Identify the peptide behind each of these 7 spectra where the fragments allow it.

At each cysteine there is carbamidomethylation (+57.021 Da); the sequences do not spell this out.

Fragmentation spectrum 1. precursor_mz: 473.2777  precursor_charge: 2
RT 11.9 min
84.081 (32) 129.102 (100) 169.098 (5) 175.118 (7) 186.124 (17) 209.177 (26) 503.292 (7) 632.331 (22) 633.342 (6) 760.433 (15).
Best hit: GKKENTLR (prob. 99%)
PTMs: none
Bonds covered: 4 of 7
Peak labels: 175.118 [y1 +R], 503.292 [y4 +NTL], 632.331 [y5 +E], 760.433 [y6 +K], 186.124 [b2 +GK], 169.098 [b2-NH3], 84.081 [Imm-K-NH3]

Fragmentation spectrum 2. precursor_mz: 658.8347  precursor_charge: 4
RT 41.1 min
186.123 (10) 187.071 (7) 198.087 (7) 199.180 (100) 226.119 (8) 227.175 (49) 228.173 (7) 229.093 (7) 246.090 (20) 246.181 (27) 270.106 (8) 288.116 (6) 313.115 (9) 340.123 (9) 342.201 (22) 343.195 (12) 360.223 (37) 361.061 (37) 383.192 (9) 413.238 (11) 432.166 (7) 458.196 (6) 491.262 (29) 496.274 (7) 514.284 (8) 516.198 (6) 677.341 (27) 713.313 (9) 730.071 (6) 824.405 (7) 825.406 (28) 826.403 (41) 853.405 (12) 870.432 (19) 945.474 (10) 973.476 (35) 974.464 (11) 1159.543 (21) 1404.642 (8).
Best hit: ILDATNNQLPQDRESLFWMNVK (prob. 99%)
PTMs: none
Bonds covered: 11 of 21
Peak labels: 246.181 [y2 +VK], 360.223 [y3 +N], 491.262 [y4 +M], 677.341 [y5 +W], 824.405 [y6 +F], 825.406 [y13^2], 227.175 [b2 +IL], 342.201 [b3 +D], 413.238 [b4 +A], 514.284 [b5 +T], 870.432 [b8 +NNQ], 343.195 [y3-NH3], 496.274 [b5-H2O], 853.405 [b8-NH3], 199.180 [a2], 187.071 [internal DA], 226.119 [internal PQ], 229.093 [internal NN], 246.090 [internal MN], 270.106 [internal DAT-H2O], 288.116 [internal DAT], 432.166 [internal WMN], 458.196 [internal TNNQ]

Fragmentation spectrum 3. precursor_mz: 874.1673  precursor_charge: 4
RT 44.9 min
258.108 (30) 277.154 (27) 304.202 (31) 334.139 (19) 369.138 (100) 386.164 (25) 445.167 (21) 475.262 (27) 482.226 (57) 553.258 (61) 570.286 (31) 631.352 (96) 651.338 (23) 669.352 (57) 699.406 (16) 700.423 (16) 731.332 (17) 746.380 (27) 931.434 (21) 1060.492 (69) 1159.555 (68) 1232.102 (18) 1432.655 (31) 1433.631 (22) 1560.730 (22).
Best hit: QEQLAVTNNDENSTYLIQSWVENADGVKDGR (prob. 90%)
PTMs: none
Bonds covered: 11 of 30
Peak labels: 475.262 [y4], 631.352 [y6 +GV], 746.380 [y7 +D], 1060.492 [y10 +ENA], 1159.555 [y11 +V], 1432.655 [y13 +SW], 1560.730 [y14 +Q], 258.108 [b2 +QE], 386.164 [b3 +Q], 570.286 [b5 +LA], 669.352 [b6 +V], 369.138 [b3-NH3], 482.226 [b4-NH3], 553.258 [b5-NH3], 651.338 [b6-H2O], 277.154 [internal YL], 445.167 [internal TNND]

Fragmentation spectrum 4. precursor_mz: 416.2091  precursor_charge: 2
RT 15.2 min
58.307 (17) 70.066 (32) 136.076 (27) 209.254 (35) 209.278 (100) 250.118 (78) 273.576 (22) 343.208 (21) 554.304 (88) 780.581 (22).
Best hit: NYPNPAR (prob. 90%)
PTMs: none
Bonds covered: 2 of 6
Peak labels: 343.208 [y3 +PAR], 554.304 [y5 +PN], 250.118 [a2], 70.066 [Imm-P], 136.076 [Imm-Y]

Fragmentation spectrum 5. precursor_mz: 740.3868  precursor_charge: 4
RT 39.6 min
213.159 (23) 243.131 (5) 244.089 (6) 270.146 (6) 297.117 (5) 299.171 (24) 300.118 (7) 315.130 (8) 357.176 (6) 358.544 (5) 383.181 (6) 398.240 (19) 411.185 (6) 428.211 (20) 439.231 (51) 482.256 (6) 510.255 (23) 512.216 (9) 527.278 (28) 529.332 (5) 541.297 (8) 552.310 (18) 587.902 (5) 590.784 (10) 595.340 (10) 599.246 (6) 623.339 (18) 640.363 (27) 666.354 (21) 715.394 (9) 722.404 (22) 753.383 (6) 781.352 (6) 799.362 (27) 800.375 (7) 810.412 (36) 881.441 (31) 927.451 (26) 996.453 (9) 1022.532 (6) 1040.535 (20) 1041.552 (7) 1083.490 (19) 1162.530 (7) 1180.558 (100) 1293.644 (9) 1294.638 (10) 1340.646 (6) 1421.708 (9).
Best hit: VLENALVPPMGESTVKLPSDAGSNITYR (prob. 90%)
PTMs: none
Bonds covered: 13 of 27
Peak labels: 439.231 [y3 +TYR], 552.310 [y4 +I], 666.354 [y5 +N], 753.383 [y6 +S], 810.412 [y7 +G], 881.441 [y8 +A], 1083.490 [y10 +SD], 1180.558 [y11 +P], 590.784 [y11^2], 1293.644 [y12 +L], 541.297 [y15^3 +TVK], 213.159 [b2 +VL], 527.278 [b5 +ENA], 640.363 [b6 +L], 1162.530 [y11-H2O], 510.255 [b5-NH3], 623.339 [b6-NH3], 722.404 [b7-NH3], 1421.708 [b14-NH3], 297.117 [internal ENA-H2O], 299.171 [internal NAL], 300.118 [internal PSD], 315.130 [internal ENA], 357.176 [internal LEN], 398.240 [internal NALV], 428.211 [internal LENA], 512.216 [internal PPMGE], 599.246 [internal PPMGES], 1294.638 [y12+i]

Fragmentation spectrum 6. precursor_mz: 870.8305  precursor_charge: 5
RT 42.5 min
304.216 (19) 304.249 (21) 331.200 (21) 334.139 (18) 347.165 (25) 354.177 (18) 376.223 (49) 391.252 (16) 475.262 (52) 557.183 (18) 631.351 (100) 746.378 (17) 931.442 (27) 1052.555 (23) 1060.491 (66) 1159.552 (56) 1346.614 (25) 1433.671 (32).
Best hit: VIYPAGQKQEQLAVTNNDENSTYLIQSWVENADGVKDGR (prob. 60%)
Peak labels: 347.165 [y3 +DGR], 475.262 [y4 +K], 631.351 [y6 +GV], 746.378 [y7 +D], 931.442 [y9 +NA], 1060.491 [y10 +E], 354.177 [y10^3], 1159.552 [y11 +V], 376.223 [b3 +VIY]

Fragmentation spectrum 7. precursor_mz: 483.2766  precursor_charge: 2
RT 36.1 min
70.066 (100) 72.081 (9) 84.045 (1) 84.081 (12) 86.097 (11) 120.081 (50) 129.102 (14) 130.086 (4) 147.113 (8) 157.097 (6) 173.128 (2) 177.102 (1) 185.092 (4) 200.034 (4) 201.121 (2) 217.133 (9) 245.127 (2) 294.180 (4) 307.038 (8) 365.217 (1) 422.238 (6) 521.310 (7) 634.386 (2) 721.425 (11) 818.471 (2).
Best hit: FPAIIYGGK (prob. 40%)
Peak labels: 147.113 [y1 +K], 721.425 [y7], 818.471 [y8 +P], 245.127 [b2 +FP], 129.102 [y1-H2O], 130.086 [y1-NH3], 217.133 [a2], 70.066 [Imm-P], 84.081 [Imm-K-NH3], 86.097 [Imm-L/I], 120.081 [Imm-F]

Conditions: The sample was digested using trypsin. The spectra were recorded on Q Exactive HF.